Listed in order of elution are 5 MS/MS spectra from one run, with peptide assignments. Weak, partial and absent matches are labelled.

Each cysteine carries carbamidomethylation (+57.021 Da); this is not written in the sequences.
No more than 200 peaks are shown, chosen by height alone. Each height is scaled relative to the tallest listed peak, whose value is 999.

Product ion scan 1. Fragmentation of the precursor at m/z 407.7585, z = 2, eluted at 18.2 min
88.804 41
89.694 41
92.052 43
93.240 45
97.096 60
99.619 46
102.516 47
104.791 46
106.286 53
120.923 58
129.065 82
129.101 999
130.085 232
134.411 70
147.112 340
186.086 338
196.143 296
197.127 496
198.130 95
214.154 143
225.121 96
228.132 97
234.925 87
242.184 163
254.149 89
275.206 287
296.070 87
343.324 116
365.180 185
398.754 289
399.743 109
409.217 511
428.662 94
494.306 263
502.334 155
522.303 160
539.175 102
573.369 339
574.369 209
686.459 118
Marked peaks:
129.101,y1-H2O
130.085,y1-NH3
147.112,y1
214.154,a2
225.121,b2-NH3
275.206,y2
398.754,parent-H2O++
502.334,y4
522.303,b5-H2O
573.369,y5
574.369,y5 isotope
686.459,y6
Match: QLANIKK
Confidence in the match: 0.95
PTMs: none | Observed mass: 813.502 Da

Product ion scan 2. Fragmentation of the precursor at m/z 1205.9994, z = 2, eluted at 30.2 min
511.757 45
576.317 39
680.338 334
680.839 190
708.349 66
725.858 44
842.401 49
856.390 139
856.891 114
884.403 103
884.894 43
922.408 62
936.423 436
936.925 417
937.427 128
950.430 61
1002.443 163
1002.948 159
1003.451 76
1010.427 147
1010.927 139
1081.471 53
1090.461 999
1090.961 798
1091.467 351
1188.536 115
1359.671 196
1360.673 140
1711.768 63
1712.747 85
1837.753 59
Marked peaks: no assignments
Match: no confident match
Observed mass: 2409.984 Da

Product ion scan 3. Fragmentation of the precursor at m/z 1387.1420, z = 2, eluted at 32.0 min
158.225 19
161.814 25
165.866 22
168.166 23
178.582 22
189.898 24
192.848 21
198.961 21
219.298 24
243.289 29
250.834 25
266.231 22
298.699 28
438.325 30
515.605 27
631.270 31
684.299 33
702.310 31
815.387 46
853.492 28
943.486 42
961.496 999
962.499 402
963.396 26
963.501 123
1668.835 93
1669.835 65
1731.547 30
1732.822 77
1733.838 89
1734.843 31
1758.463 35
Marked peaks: no assignments
Match: no peptide assigned
Observed mass: 2772.269 Da

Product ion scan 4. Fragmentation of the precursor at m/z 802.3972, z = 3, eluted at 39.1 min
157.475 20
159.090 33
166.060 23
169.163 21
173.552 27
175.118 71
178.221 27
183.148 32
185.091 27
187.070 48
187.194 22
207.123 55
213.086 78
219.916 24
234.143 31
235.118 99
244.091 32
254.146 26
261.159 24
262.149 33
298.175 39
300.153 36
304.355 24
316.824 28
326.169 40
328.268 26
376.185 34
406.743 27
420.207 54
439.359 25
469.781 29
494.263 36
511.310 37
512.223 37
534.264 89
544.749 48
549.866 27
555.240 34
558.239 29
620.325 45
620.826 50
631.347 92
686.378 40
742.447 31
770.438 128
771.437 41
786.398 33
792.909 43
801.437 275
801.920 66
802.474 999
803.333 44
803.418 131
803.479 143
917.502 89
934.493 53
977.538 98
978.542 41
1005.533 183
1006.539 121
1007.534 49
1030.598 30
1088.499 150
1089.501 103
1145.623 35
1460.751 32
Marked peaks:
159.090,Imm-W
234.143,y2
300.153,int. LDA
376.185,int. FLD
534.264,y4
544.749,y9++
555.240,int. PDDNI
742.447,a8
770.438,b8
771.437,b8 isotope
917.502,b9
1030.598,b10
1088.499,y9
1089.501,y9 isotope
1145.623,b11
Match: KVTVDGGIFLDATPDDNIWNSK
Confidence in the match: 0.90
PTMs: none | Observed mass: 2404.170 Da

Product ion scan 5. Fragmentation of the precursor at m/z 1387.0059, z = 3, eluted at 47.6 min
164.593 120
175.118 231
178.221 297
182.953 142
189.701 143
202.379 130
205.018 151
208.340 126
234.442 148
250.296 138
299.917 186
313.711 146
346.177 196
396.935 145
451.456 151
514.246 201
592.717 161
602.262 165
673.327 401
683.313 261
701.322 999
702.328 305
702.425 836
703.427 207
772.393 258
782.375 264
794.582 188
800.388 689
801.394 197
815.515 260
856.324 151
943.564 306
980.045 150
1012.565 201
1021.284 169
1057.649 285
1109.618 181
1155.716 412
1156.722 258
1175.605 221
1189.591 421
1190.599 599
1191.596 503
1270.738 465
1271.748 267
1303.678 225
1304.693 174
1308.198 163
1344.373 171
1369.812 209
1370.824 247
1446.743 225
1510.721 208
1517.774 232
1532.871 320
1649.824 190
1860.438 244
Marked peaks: no assignments
Match: no peptide assigned
Observed mass: 4157.996 Da

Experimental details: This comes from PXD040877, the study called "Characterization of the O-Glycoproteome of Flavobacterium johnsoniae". Sample from Flavobacterium johnsoniae UW101. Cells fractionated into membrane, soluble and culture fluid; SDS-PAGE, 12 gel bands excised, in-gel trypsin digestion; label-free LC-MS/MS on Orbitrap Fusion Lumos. Conditions of this sample: strain: UW101; material: soluble fraction; extract: SDS-PAGE gel bands, trypsin digest. Protein digestion was performed with trypsin. MS instrument: Orbitrap Fusion Lumos.